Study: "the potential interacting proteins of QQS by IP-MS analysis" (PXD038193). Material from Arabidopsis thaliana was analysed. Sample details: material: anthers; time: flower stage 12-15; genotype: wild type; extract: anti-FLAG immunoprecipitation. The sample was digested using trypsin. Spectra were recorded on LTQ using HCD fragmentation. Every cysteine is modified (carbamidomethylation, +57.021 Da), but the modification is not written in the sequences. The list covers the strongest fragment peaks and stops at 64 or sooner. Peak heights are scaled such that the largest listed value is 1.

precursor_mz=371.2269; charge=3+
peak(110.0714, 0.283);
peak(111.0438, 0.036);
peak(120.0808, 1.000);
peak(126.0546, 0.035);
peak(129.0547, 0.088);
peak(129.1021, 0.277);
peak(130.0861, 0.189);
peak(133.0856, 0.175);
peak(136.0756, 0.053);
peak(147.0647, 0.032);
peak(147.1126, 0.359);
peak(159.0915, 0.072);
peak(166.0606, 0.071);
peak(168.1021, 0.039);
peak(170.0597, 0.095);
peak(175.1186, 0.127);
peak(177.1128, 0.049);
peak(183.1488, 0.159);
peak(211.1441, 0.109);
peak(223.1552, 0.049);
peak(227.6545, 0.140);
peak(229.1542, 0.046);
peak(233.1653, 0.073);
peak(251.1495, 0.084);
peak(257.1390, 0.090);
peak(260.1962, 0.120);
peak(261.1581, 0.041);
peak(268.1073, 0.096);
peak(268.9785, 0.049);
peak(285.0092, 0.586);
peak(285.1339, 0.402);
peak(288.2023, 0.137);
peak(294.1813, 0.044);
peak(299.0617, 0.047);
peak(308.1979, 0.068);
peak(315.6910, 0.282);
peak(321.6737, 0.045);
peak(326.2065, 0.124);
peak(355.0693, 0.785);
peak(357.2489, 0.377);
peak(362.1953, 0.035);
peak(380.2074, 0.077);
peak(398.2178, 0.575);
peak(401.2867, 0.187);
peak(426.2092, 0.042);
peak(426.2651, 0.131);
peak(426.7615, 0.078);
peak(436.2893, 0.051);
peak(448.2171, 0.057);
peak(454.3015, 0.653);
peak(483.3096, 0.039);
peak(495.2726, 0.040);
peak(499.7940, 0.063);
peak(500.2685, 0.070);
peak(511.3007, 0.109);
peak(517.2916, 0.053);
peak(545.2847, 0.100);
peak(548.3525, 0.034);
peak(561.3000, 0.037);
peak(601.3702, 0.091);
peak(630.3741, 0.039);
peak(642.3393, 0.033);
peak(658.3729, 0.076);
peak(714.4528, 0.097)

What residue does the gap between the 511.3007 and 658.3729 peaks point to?
The spacing comes out at 147.0722. That corresponds to phenylalanine (F), residue mass 147.0684.

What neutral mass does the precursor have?
Neutral mass = 3 × (m/z − 1.00728) = 1110.659 Da.

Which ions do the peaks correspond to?
147.1126 → y1 +K
260.1962 → y2 +L
357.2489 → y3 +P
454.3015 → y4 +P
227.6545 → y4++
601.3702 → y5 +F
714.4528 → y6 +L
499.7940 → y8++ +FH
261.1581 → b2 +LF
398.2178 → b3 +H
511.3007 → b4 +L
658.3729 → b5 +F
129.1021 → y1-H2O
130.0861 → y1-NH3
436.2893 → y4-H2O
380.2074 → b3-H2O
233.1653 → a2
483.3096 → a4
630.3741 → a5
183.1488 → internal PL-CO
211.1441 → internal PL
223.1552 → internal HL-CO
251.1495 → internal HL
257.1390 → internal FH-CO
285.1339 → internal FH
308.1979 → internal PPL
495.2726 → internal HLFP
545.2847 → internal FHLF
110.0714 → imm. H
120.0808 → imm. F

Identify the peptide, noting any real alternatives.
LFHLFPPLK (firm, 99%)

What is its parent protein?
Very-long-chain aldehyde decarbonylase CER1 (CER1, F4HVY0), residues 231 to 239; number of other genes with the same peptide: 5.

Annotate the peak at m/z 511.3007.
The signal at m/z 511.3007 corresponds to b4, namely the first 4 residues (LFHL), charge 1+.

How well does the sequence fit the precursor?
Computed m/z 371.2269, giving -0.1 ppm error.

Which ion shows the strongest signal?
You are looking at imm. F at m/z 120.0808, which corresponds to the immonium ion of phenylalanine.